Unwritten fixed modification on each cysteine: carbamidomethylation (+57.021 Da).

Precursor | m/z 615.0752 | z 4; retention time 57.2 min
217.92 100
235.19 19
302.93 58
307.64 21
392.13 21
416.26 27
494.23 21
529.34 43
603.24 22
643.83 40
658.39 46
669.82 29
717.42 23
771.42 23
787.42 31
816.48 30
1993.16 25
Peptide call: KVNTLQEEKSELAAEEEIQLR (high, 90%)
PTMs: none
Calculated monoisotopic mass: 2456.2758 Da
Protein match: Zinc finger and BTB domain-containing protein 24 (ZBTB24, O43167)
Species: Homo sapiens
Observed mass: 2456.272 Da
What each peak is:
217.92 100 ?
235.19 19 ?
302.93 58 ?
307.64 21 ?
392.13 21 ?
416.26 27 y3
494.23 21 ?
529.34 43 y4
603.24 22 ?
643.83 40 b11 2+
658.39 46 y5
669.82 29 ?
717.42 23 ?
771.42 23 b14 2+
787.42 31 y6
816.48 30 ?
1993.16 25 ?

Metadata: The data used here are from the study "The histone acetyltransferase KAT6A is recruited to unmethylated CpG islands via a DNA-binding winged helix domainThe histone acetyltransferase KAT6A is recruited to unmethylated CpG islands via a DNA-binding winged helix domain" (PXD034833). Source organism: Homo sapiens. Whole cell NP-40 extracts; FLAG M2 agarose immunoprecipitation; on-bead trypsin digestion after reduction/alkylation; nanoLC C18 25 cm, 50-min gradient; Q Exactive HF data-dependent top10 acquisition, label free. Experimental condition: strain: HEK293; material: cells; extract: FLAG immunoprecipitation. Cleaved with trypsin. Setup: Q Exactive HF, HCD.